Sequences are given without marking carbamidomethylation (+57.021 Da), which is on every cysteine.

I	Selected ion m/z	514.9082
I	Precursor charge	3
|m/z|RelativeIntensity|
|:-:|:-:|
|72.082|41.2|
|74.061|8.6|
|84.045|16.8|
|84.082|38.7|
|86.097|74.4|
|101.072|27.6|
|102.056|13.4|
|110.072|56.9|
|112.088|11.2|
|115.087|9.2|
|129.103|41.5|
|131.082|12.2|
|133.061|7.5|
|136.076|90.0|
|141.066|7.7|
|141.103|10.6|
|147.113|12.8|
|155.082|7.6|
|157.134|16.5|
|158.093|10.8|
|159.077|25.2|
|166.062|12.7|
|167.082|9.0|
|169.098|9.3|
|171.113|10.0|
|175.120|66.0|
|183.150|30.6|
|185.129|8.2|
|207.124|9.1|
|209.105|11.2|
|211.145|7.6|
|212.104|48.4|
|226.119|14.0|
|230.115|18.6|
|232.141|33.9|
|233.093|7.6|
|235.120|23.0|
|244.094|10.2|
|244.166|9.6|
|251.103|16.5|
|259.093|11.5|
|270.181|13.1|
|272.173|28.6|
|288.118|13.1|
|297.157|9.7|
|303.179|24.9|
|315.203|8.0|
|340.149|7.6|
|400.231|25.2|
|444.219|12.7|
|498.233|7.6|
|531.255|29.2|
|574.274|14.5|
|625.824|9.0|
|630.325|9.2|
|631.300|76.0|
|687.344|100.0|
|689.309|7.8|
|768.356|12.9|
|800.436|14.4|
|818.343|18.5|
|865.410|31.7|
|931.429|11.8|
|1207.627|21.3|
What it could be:
* YDQLGTPHPACQR (fairly high)
Mods: only the fixed ones | Formula: C65H99N21O21S | Precursor error: -1.1 ppm | Explained intensity: 37% | Bonds covered: 5 of 12 | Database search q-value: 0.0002 | Protein match: Glutamine synthetase (glnA1, A0ABY3YU97) | Organism: Streptomyces rimosus | Observed mass: 1541.703 Da | Stretches of unproven order: Y1-T6, P9-C11
Peaks accounted for: [(74.061, "imm. T"), (84.045, "imm. Q-NH3"), (86.097, "imm. L/I"), (101.072, "imm. Q"), (110.072, "imm. H"), (112.088, "imm. R-NH3"), (136.076, "imm. Y"), (158.093, "y1-NH3"), (175.120, "y1"), (251.103, "a2"), (303.179, "y2"), (631.300, "y5"), (768.356, "y6"), (865.410, "y7")]

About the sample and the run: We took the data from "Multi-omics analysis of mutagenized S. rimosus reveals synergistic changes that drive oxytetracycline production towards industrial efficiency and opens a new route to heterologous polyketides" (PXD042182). Material from Streptomyces rimosus subsp. rimosus was analysed. Sample details: material: cells. Digest: trypsin. Measured on Q Exactive HF. These are deconvoluted peaks, so an ion of higher charge, the precursor included, can appear at its 1+ m/z.